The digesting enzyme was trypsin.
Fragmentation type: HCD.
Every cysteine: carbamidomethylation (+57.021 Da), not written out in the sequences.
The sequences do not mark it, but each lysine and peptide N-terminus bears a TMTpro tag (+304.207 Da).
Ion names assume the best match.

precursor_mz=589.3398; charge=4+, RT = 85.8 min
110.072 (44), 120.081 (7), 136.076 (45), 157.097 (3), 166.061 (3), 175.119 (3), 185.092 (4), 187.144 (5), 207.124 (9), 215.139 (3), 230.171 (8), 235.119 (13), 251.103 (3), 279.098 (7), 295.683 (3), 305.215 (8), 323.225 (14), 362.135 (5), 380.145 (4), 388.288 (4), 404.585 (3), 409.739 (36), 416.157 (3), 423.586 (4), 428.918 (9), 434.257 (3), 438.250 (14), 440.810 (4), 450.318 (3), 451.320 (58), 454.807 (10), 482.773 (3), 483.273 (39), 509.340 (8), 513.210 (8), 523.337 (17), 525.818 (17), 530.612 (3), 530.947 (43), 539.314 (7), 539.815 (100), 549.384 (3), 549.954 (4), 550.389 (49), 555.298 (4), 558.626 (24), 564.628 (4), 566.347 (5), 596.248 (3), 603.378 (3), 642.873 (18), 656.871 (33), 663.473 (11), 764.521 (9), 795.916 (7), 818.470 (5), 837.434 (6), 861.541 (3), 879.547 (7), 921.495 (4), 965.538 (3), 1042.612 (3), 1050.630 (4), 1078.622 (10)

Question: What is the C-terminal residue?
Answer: The residue is lysine (K).

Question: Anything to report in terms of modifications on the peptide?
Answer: No, none to report.

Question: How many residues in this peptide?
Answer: 14 residues.

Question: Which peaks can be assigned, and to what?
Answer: y1 at 451.32; y2 at 550.39; y3 at 663.47; y4 at 764.52; y5 at 879.55; y6 at 1042.61; b1 at 434.26; b2(2+) at 295.68; b4 at 818.47; b4(2+) at 409.74; b5 at 965.54; b5(2+) at 483.27; b6 at 1078.62; b6(2+) at 539.82; b8(2+) at 656.87; b8(3+) at 438.25; b10(2+) at 795.92; b10(3+) at 530.95; b11(3+) at 564.63; y5-H2O at 861.54; b11-H2O(2+) at 837.43; a6 at 1050.63; internal TL-CO at 187.14; internal PH-CO at 207.12; internal TL at 215.14; internal PH at 235.12; internal YD-CO at 251.10; internal YD at 279.10; internal YDT-H2O at 362.14; internal YDT at 380.15; internal HYD at 416.16; internal PHYD at 513.21; immonium H at 110.07; immonium F at 120.08; immonium Y at 136.08; cleaved tag at 305.22

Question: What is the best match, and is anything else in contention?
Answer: ERIDFLPHYDTLVK (very high, 99%)

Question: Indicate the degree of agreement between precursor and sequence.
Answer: The theoretical m/z is 589.3396, which gives an error of +0.4 ppm.

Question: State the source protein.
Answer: Structural maintenance of chromosomes flexible hinge domain-containing protein 1 (SMCHD1, A6NHR9, Homo sapiens), residues 113 to 126.